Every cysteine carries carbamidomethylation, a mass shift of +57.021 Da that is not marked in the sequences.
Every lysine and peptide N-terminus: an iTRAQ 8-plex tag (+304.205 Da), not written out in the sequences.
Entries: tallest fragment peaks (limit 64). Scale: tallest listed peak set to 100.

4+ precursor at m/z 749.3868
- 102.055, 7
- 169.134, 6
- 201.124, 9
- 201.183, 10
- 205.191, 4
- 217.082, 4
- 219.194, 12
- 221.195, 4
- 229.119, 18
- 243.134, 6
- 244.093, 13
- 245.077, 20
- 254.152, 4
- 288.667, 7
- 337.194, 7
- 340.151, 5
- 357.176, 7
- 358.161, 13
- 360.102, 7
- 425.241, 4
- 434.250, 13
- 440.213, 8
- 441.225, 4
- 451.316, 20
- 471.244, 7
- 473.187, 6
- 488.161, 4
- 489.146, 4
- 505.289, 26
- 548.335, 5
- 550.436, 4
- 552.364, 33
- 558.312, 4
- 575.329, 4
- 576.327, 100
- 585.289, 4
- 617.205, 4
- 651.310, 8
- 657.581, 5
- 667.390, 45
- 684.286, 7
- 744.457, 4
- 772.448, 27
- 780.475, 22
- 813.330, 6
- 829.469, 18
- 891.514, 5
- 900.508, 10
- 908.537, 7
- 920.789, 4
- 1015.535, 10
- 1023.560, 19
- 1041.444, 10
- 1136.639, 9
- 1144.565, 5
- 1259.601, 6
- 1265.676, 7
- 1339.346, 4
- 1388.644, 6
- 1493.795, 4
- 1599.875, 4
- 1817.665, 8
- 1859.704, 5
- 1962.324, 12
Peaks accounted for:
* 102.055 = immonium E
* 201.124 = int. ID-CO
* 217.082 = int. DT
* 229.119 = int. ID
* 243.134 = int. EI
* 244.093 = int. DQ
* 245.077 = int. DE
* 254.152 = int. PVG
* 340.151 = int. DEI-H2O
* 357.176 = int. IDQ
* 358.161 = int. DEI
* 360.102 = int. DED
* 434.250 = b1
* 440.213 = int. PVGAD
* 451.316 = y1
* 471.244 = int. EIDL
* 473.187 = int. DEID
* 489.146 = int. DEDE
* 505.289 = b2
* 548.335 = a3
* 552.364 = y2
* 558.312 = b3-H2O
* 576.327 = b3
* 667.390 = y3
* 744.457 = a5
* 772.448 = b5
* 780.475 = y4
* 829.469 = b6
* 891.514 = y5-NH3
* 900.508 = b7
* 908.537 = y5
* 1015.535 = b8
* 1023.560 = y6
* 1136.639 = y7
* 1144.565 = b9
* 1259.601 = b10
* 1265.676 = y8
* 1388.644 = b11
* 1493.795 = y10
Top hit: EAAPVGADEDEIDLEIDQLDTK
Confidence: 0.99
Mods: only the fixed ones
Mass error: +0.1 ppm
Bonds covered: 19 of 21
Stretches of unproven order: P4-V5, D13-L14

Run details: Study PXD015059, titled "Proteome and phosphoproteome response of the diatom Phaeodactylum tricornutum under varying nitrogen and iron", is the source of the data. The sample is from Phaeodactylum tricornutum. Experimental condition: material: cells; fraction: fraction 2. The instrument used was LTQ Orbitrap Velos.